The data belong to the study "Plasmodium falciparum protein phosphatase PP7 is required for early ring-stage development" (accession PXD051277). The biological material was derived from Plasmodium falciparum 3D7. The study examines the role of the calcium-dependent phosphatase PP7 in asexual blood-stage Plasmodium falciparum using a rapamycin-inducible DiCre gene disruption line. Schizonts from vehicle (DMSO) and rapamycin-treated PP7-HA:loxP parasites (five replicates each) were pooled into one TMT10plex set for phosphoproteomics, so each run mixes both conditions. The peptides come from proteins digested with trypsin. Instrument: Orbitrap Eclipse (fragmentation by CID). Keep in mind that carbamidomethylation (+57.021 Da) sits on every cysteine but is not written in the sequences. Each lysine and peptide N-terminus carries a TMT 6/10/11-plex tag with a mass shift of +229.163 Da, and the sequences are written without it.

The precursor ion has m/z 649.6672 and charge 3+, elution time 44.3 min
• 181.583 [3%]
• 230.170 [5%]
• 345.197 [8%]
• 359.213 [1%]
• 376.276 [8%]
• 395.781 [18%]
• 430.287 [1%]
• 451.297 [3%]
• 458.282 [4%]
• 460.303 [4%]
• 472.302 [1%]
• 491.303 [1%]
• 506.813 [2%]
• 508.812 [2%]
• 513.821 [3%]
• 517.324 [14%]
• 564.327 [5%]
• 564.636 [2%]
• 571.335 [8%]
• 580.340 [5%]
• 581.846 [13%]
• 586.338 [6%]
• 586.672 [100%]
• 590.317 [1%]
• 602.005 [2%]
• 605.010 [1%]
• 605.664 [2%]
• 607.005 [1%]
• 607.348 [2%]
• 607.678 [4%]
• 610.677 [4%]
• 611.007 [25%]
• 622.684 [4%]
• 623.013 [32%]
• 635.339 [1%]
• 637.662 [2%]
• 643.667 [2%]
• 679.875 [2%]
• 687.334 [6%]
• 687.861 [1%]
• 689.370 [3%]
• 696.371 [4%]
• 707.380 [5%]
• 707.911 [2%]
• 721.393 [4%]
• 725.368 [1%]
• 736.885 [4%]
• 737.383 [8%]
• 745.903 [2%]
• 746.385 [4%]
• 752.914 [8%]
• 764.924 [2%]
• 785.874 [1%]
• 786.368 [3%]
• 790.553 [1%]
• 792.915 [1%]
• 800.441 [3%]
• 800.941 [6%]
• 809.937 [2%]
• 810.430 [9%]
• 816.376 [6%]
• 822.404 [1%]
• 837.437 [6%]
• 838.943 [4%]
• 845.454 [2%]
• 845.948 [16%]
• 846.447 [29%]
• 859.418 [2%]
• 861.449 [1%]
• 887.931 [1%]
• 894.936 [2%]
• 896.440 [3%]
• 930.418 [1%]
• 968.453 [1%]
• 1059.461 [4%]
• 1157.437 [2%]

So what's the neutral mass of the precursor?
It is 1945.980 Da, since (m/z − 1.00728) × 3 gives that value.

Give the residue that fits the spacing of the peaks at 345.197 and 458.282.
The separation is 113.085, consistent with leucine or isoleucine (L/I) at residue mass 113.084.

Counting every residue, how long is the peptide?
10 residues long.

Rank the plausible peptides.
1) DICS(+79.97)ENEGKK: 99%

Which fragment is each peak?
y3^2+ (395.781) | y5^2+ (517.324) | y6^2+ (581.846) | y9-98^2+ (752.914) | b1 (345.197) | y1 (376.276) | b4-98 (687.334) | b5-98 (816.376) | whole tag (230.170) | y4^2+ (460.303) | y8-98^2+ (696.371) | b7-98 (1059.461) | b2 (458.282) | b9^2+ (786.368) | y4-18^2+ (451.297) | b7 (1157.437) | parent-18^3+ (643.667) | y5-17^2+ (508.812) | a2 (430.287) | b6-98 (930.418) | a3 (590.317) | y3 (790.553)